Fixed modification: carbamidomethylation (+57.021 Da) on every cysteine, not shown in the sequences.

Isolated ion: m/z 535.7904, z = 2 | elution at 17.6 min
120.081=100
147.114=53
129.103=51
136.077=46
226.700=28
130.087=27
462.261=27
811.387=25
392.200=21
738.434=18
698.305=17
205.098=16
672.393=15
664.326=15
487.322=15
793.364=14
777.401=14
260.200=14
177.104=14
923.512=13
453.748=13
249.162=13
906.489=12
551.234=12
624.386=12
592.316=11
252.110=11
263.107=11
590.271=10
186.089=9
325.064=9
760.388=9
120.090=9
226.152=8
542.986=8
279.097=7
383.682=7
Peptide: FGQNHNLLK
Assignment confidence: 0.99
Mods: none
Error: -0.6 ppm
Backbone bonds with an ion: 8 of 8
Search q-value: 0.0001
Taxon: Homo sapiens
Residues whose order the peaks leave open: none
Annotation: 147.11 y1 +K; 260.20 y2 +L; 487.32 y4 +NL; 624.39 y5 +H; 738.43 y6 +N; 923.51 y8 +GQ; 462.26 y8++; 205.10 b2 +FG; 698.31 b6; 811.39 b7 +L; 129.10 y1-H2O; 130.09 y1-NH3; 906.49 y8-NH3; 453.75 y8-NH3++; 793.36 b7-H2O; 177.10 a2; 186.09 internal GQ; 252.11 internal NH; 120.08 immonium F

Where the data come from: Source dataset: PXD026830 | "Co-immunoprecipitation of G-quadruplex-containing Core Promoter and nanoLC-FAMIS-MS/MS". Organism(s): Homo sapiens. The sample: strain: HEK293T; material: nuclear extract; extract: pull-down with biotinylated G4-containing core promoter DNA; treatment: vehicle (DMSO). Digestion: trypsin. The spectra come from Orbitrap Exploris 480, and fragmentation was by HCD.